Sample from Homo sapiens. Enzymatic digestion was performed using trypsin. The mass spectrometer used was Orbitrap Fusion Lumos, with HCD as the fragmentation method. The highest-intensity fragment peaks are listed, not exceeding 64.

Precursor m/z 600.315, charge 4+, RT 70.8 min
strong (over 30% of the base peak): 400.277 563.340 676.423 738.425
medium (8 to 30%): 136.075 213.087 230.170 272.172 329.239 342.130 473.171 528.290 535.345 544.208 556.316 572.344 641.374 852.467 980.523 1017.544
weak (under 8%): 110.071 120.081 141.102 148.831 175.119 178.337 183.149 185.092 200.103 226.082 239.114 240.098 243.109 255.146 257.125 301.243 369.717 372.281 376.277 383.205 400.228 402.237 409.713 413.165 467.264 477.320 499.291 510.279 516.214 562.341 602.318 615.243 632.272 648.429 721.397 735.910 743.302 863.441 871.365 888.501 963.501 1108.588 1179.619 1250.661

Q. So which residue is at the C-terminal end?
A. R, that is, arginine.

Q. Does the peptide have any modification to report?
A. Yes, the following: a TMT 6/10/11-plex tag on the N-terminus.

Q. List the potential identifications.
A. [+229.1629]-VAYIPDEMAAQQNPLQQPR, almost certain, 99%

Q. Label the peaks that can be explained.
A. 175.119 -> y1, 272.172 -> y2, 400.228 -> y3, 528.290 -> y4, 641.374 -> y5, 738.425 -> y6, 369.717 -> y6^2, 852.467 -> y7, 980.523 -> y8, 1108.588 -> y9, 1179.619 -> y10, 1250.661 -> y11, 329.239 -> b1, 400.277 -> b2, 563.340 -> b3, 676.423 -> b4, 888.501 -> b6, 1017.544 -> b7, 255.146 -> y2-17, 383.205 -> y3-17, 510.279 -> y4-18, 721.397 -> y6-17, 963.501 -> y8-17, 301.243 -> a1, 372.281 -> a2, 535.345 -> a3, 648.429 -> a4, 185.092 -> int PD-28, 200.103 -> int AQ, 213.087 -> int PD, 243.109 -> int QN, 257.125 -> int QQ, 342.130 -> int PDE, 467.264 -> int PLQQ, 473.171 -> int PDEM, 544.208 -> int PDEMA, 615.243 -> int PDEMAA, 136.075 -> immonium Y, 230.170 -> tag ion

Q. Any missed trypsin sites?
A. Zero missed sites.

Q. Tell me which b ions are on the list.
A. b1, b2, b3, b4, b6 and b7.